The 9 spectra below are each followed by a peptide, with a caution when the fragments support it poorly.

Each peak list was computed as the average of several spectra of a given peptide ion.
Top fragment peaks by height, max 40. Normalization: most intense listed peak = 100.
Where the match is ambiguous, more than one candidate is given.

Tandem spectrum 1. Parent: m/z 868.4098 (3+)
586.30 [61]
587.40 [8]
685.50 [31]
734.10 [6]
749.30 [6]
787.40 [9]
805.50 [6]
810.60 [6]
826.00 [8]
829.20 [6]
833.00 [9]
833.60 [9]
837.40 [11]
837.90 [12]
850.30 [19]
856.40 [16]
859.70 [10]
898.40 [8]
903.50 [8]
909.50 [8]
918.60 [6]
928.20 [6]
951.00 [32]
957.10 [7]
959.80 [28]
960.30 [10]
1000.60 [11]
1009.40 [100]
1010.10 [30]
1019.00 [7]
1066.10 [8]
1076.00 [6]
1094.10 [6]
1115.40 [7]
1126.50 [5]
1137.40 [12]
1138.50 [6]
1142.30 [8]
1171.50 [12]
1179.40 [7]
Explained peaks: 586.30 is y5 | 685.50 is y6 | 1000.60 is y9 | 734.10 is y13++ | 928.20 is y16++ | 749.30 is b7 | 1137.40 is b10 | 859.70 is b15++ | 903.50 is b16++ | 959.80 is b17++ | 1009.40 is b18++ | 1171.50 is b21++ | 951.00 is b17-H2O++ | 587.40 is y5 isotope | 1138.50 is b10 isotope
Top candidate: SSPSDFQQFISESYDSLVPNLDK, 0.60

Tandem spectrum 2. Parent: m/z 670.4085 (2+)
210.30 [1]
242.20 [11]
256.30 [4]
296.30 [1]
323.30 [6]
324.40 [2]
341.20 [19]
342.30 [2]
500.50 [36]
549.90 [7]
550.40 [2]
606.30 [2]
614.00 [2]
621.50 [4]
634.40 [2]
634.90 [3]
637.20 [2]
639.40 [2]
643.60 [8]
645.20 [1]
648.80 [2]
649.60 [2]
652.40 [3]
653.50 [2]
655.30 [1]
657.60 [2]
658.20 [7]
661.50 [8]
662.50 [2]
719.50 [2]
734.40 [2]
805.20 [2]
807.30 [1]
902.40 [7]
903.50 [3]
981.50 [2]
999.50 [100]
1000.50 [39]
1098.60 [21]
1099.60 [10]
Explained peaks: 550.40 is y4 | 621.50 is y5 | 902.40 is y8 | 999.50 is y9 | 500.50 is y9++ | 1098.60 is y10 | 549.90 is y10++ | 614.00 is y11++ | 242.20 is b2 | 341.20 is b3 | 606.30 is b6 | 719.50 is b7 | 981.50 is y9-H2O | 323.30 is b3-H2O | 661.50 is prec-H2O++ | 903.50 is y8 isotope | 1000.50 is y9 isotope | 1099.60 is y10 isotope
Top candidate: LKVPPAIAQFQK, 0.99

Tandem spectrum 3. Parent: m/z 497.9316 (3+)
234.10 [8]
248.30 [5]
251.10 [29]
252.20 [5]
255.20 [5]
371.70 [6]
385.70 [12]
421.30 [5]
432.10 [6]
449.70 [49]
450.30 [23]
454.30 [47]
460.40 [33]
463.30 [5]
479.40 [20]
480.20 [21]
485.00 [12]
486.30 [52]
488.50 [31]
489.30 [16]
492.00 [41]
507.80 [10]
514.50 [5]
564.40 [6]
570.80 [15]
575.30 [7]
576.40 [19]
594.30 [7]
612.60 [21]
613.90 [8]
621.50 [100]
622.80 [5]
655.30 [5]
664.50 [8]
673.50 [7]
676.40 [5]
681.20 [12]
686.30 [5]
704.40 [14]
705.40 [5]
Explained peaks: 248.30 is y2 | 460.40 is y4 | 575.30 is y5 | 704.40 is y6 | 421.30 is y7++ | 449.70 is y8++ | 514.50 is y9++ | 570.80 is y10++ | 621.50 is y11++ | 251.10 is b2 | 594.30 is b5 | 622.80 is b11++ | 673.50 is b12++ | 576.40 is b5-H2O | 385.70 is b7-H2O++ | 507.80 is b9-H2O++ | 613.90 is b11-H2O++ | 664.50 is b12-H2O++ | 492.00 is prec-H2O+++ | 705.40 is y6 isotope
Top candidate: LHTLEGHEDIVTK, 0.99

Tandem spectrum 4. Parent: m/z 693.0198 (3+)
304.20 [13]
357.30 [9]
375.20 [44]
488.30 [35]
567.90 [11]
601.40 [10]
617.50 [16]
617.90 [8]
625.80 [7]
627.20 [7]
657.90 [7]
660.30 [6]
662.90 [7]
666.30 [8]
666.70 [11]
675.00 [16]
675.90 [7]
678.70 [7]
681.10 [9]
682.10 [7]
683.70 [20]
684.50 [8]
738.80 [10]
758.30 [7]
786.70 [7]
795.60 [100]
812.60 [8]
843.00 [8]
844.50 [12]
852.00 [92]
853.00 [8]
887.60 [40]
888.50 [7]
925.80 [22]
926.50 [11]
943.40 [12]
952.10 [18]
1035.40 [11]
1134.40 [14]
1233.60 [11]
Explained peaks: 304.20 is y2 | 375.20 is y3 | 488.30 is y4 | 601.40 is y5 | 844.50 is y7 | 660.30 is y11++ | 925.80 is y16++ | 1035.40 is b9 | 1134.40 is b10 | 567.90 is b10++ | 1233.60 is b11 | 617.50 is b11++ | 675.00 is b12++ | 738.80 is b13++ | 795.60 is b14++ | 852.00 is b15++ | 887.60 is b16++ | 952.10 is b17++ | 843.00 is b15-H2O++ | 666.30 is b12-H2O++ or b12-NH3++
Top candidate: LISSDNEEFVVDQLIAER, 0.99

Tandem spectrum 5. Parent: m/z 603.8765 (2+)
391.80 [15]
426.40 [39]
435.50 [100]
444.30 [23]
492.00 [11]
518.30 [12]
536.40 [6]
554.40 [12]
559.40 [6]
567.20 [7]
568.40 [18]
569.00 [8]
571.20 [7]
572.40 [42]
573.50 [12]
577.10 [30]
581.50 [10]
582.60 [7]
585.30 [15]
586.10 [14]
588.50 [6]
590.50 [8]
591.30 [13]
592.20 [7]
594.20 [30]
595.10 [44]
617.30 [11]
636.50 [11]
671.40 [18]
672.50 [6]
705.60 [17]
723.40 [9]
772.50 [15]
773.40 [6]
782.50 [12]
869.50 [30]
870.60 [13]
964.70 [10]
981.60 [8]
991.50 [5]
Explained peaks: 444.30 is y4 | 572.40 is y5 | 671.40 is y6 | 772.50 is y7 | 869.50 is y8 | 435.50 is y8++ | 492.00 is y9++ | 536.40 is b5 | 554.40 is y5-H2O | 518.30 is b5-H2O | 617.30 is b6-H2O | 595.10 is prec-H2O++ | 573.50 is y5 isotope | 672.50 is y6 isotope | 773.40 is y7 isotope | 870.60 is y8 isotope
Top candidate: Q(-17.03)LLPTVKPISK, 0.99

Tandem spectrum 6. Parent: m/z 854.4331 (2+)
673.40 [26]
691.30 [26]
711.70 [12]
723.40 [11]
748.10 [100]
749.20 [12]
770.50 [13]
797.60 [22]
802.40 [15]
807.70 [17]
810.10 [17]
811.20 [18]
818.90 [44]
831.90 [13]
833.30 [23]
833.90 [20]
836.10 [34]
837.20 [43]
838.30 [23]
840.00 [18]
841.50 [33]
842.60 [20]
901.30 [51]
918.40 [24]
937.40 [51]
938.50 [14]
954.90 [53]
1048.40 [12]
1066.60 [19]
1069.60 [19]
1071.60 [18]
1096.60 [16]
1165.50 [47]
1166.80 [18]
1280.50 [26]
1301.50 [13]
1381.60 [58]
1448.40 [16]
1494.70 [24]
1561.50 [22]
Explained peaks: 673.40 is y5 | 937.40 is y7 | 1066.60 is y8 | 1165.50 is y9 | 1280.50 is y10 | 1381.60 is y11 | 691.30 is y11++ | 1494.70 is y12 | 748.10 is y12++ | 797.60 is y13++ | 1301.50 is b11 | 1048.40 is y8-H2O | 938.50 is y7 isotope
Top candidate: NVLTDVETYHEFLK, 0.99

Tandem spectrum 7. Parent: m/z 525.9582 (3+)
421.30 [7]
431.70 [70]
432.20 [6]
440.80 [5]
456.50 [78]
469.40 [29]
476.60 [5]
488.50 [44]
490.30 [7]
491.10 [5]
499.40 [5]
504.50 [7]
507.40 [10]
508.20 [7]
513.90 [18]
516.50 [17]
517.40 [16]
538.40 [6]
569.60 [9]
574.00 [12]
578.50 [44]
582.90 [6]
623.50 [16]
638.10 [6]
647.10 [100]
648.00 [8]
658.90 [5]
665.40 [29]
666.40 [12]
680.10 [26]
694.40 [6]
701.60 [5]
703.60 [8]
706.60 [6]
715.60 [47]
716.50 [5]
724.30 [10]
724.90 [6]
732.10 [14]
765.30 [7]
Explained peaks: 499.40 is y5 | 456.50 is y9++ | 513.90 is y10++ | 578.50 is y11++ | 647.10 is y12++ | 431.70 is y12+++ | 703.60 is y13++ | 469.40 is y13+++ | 732.10 is y14++ | 488.50 is y14+++ | 421.30 is b4 | 665.40 is b6 | 623.50 is b12++ | 680.10 is b13++ | 715.60 is b14++ | 666.40 is b6 isotope
Top candidate: LGIHEDAANRPALAK, 0.99

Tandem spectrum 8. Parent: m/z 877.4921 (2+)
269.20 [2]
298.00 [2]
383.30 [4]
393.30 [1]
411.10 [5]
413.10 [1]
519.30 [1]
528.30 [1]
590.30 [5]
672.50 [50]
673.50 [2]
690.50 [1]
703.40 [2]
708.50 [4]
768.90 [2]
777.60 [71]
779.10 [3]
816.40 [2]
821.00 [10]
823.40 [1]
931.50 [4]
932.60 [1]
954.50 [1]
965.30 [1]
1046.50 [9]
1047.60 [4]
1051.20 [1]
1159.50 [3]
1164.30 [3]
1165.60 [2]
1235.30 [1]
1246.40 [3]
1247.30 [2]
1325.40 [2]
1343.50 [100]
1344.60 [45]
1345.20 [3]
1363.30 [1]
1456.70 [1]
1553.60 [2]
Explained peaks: 590.30 is y5 | 703.40 is y6 | 816.40 is y7 | 931.50 is y8 | 1046.50 is y9 | 1159.50 is y10 | 1246.40 is y11 | 1343.50 is y12 | 672.50 is y12++ | 777.60 is y14++ | 821.00 is y15++ | 298.00 is b3 | 411.10 is b4 | 708.50 is b7 | 823.40 is b8 | 1164.30 is b11 | 383.30 is a4 | 932.60 is y8 isotope | 1047.60 is y9 isotope | 1247.30 is y11 isotope | 1344.60 is y12 isotope
Top candidate: ISPIPSIDDLIAQMLK, 0.99

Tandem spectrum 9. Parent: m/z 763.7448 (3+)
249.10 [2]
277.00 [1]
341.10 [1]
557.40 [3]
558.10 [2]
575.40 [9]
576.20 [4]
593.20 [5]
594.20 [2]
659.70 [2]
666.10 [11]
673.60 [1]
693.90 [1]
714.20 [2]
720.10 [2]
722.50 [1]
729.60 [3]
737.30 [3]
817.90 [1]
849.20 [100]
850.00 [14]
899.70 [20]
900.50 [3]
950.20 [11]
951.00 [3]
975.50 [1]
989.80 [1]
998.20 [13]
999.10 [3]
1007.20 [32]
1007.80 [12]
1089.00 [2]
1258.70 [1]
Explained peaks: 849.20 is y15++ | 899.70 is y16++ | 950.20 is y17++ | 1007.20 is y18++ | 593.20 is b5 | 998.20 is y18-H2O++ | 575.40 is b5-H2O | 666.10 is y18-H2O+++ or y18-NH3+++ | 594.20 is b5 isotope
Top candidate: LYNTTPIDLPM(+15.99)EVLFGKPPK, 0.90

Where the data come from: Species: Schizosaccharomyces pombe. Fragmentation was carried out by CID. Fragment m/z values are accurate only to about 0.5.